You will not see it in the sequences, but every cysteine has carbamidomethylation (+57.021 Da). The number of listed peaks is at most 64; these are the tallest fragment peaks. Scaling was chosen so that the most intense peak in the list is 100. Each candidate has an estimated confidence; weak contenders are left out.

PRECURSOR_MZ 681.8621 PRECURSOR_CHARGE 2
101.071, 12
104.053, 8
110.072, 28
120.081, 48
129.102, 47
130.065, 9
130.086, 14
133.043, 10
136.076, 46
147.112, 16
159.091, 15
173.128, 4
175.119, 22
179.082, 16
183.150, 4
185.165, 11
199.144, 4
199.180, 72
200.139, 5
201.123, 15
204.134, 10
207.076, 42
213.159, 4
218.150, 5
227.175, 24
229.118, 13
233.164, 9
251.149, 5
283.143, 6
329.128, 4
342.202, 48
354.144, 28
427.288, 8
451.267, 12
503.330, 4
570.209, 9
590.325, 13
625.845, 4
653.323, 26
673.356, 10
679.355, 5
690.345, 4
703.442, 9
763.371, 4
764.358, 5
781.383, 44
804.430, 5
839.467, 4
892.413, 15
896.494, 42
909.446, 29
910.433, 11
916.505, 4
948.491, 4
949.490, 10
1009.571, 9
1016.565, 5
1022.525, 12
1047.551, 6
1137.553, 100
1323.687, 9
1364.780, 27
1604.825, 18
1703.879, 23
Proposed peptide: [Carbamyl]-YFIGTNAVHVAK (prob. 90%)
PTMs: carbamylation on the N-terminus | Molecular formula: C63H95N17O17 | Share of listed intensity explained: 37% | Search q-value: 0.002 | Protein match: Actin-like protein 6A (NEMVEDRAFT_v1g157748, A7REX7) | Location: 72-83 | Measured neutral mass: 1361.710 Da
Peak identities:
m/z 120.081: imm. F
m/z 129.102: y1-18
m/z 136.076: imm. Y
m/z 207.076: b1
m/z 896.494: y9
m/z 909.446: b8
m/z 110.072: imm. H
m/z 354.144: b2
m/z 179.082: a1
m/z 147.112: y1
m/z 201.123: y2-17
m/z 892.413: b8-17
m/z 130.086: y1-17
m/z 1009.571: y10
m/z 200.139: y2-18
m/z 218.150: y2
m/z 839.467: y8

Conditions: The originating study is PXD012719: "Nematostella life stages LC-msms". The analysed material came from Nematostella vectensis. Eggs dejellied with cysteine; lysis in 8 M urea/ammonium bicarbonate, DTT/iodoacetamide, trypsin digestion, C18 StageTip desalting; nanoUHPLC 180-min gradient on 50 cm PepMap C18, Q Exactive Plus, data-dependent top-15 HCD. Proteins were digested with trypsin. Fragments with a clear isotope pattern were recalculated as singly charged ions.